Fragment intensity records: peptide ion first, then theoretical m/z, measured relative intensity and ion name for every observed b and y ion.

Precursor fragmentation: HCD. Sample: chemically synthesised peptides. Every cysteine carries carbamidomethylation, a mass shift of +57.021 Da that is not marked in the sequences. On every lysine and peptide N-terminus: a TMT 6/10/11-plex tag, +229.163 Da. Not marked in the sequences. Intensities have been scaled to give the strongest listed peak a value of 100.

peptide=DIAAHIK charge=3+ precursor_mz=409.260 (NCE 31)
- picco 313.713: 26 [y3++]
- picco 345.197: 10 [b1]
- picco 349.232: 4 [y4++]
- picco 369.211: 19 [b5++]
- picco 376.276: 75 [y1]
- picco 384.750: 2 [y5++]
- picco 425.753: 2 [b6++]
- picco 441.292: 2 [y6++]
- picco 458.281: 16 [b2]
- picco 489.360: 77 [y2]
- picco 529.318: 47 [b3]
- picco 600.355: 100 [b4]
- picco 626.419: 7 [y3]
- picco 697.456: 2 [y4]
- picco 737.414: 6 [b5]

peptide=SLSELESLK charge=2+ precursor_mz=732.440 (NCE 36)
- picco 317.202: 73 [b1]
- picco 376.276: 100 [y1]
- picco 430.286: 49 [b2]
- picco 489.360: 33 [y2]
- picco 517.318: 33 [b3]
- picco 576.392: 82 [y3]
- picco 646.361: 89 [b4]
- picco 705.434: 57 [y4]
- picco 759.445: 52 [b5]
- picco 818.518: 49 [y5]
- picco 888.488: 75 [b6]
- picco 947.561: 27 [y6]
- picco 975.520: 46 [b7]
- picco 1034.593: 48 [y7]
- picco 1088.604: 20 [b8]
- picco 1147.677: 27 [y8]